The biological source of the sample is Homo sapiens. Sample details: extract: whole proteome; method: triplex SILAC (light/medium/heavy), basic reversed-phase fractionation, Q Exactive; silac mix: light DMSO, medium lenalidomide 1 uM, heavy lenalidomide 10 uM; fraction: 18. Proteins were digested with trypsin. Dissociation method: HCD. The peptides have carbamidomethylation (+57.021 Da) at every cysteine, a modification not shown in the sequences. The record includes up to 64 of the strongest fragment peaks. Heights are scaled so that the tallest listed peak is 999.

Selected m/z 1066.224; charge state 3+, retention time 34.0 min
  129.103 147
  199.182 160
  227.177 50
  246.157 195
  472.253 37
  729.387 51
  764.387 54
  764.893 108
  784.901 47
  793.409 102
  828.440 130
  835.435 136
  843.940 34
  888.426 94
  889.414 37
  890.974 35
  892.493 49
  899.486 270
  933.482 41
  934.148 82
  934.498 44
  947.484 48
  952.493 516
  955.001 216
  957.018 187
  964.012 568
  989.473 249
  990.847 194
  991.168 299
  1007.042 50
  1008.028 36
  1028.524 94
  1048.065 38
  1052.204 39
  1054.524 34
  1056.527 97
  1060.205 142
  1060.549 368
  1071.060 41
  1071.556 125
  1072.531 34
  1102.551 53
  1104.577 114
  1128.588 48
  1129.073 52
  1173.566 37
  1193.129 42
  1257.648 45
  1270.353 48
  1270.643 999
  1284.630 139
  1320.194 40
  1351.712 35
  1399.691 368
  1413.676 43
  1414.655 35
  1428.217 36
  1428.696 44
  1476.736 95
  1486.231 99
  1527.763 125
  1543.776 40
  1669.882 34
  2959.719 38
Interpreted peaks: 199.182 (a2), 227.177 (b2), 246.157 (y2), 472.253 (y4), 764.387 (y14++), 828.440 (y15++), 835.435 (b15++), 888.426 (y8), 890.974 (b16-NH3++), 892.493 (y16++), 899.486 (b16++), 952.493 (y26+++), 955.001 (b17-H2O++), 957.018 (y17++), 964.012 (b17++), 989.473 (y9), 1028.524 (a10), 1048.065 (b19++), 1056.527 (b10), 1060.205 (prec-H2O+++), 1060.549 (prec-NH3+++), 1071.060 (y19++), 1102.551 (y10), 1104.577 (b20++), 1128.588 (y20++), 1173.566 (y11), 1270.643 (y12), 1284.630 (b12), 1399.691 (y13), 1413.676 (b13), 1428.217 (y26++), 1476.736 (y27-H2O++), 1527.763 (y14), 1669.882 (b15)
Best match: LLDGPSTEKDLDEKKKEPAITSQNSPEAR
Estimated probability: 99%
Modified residues: none; Matched intensity: 74%; From protein: Transcription elongation factor A protein 1 (TCEA1, P23193); Taxon: Homo sapiens